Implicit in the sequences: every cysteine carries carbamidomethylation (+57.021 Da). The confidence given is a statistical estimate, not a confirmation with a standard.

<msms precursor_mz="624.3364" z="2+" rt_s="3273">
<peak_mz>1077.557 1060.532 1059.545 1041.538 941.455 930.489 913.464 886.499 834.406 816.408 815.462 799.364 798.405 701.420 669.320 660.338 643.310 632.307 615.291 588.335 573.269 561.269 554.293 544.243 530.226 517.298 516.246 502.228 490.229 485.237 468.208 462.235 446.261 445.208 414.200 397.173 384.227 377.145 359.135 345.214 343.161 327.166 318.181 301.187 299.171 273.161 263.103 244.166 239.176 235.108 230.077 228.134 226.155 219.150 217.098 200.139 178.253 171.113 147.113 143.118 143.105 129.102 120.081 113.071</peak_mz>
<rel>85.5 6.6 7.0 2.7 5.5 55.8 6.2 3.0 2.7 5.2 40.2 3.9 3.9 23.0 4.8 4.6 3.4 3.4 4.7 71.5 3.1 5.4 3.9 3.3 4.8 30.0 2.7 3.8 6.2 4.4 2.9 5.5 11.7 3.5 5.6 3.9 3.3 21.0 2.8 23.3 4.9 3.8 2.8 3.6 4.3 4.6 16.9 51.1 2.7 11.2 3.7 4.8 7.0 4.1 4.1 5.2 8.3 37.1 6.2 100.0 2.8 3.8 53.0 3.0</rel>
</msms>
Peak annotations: 147.113 y1; 244.166 y2; 345.214 y3; 446.261 y4; 517.298 y5; 588.335 y6; 701.420 y7; 815.462 y8; 930.489 y9; 1077.557 y10; 171.113 b2; 318.181 b3; 660.338 b6; 129.102 y1-H2O; 226.155 y2-H2O; 913.464 y9-NH3; 1059.545 y10-H2O; 1060.532 y10-NH3; 530.226 b5-NH3; 643.310 b6-NH3; 143.118 a2; 200.139 int(NL-CO); 228.134 int(NL); 230.077 int(DN); 235.108 int(FD-CO); 263.103 int(FD); 299.171 int(NLA); 343.161 int(DNL); 377.145 int(FDN); 414.200 int(DNLA); 490.229 int(FDNL); 120.081 Imm-F
Top hit: AVFDNLAATTPK
Chance of being right: 99%
Calculated monoisotopic mass: 1246.6558 Da
Precursor mass error: +2.0 ppm
Observed mass: 1246.658 Da

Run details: Species sampled: Moorella thermoacetica ATCC 39073. Sample details: strain: ATCC 39073. The proteins underwent trypsin digestion. Fragmentation by HCD; spectra measured on Orbitrap Fusion Lumos.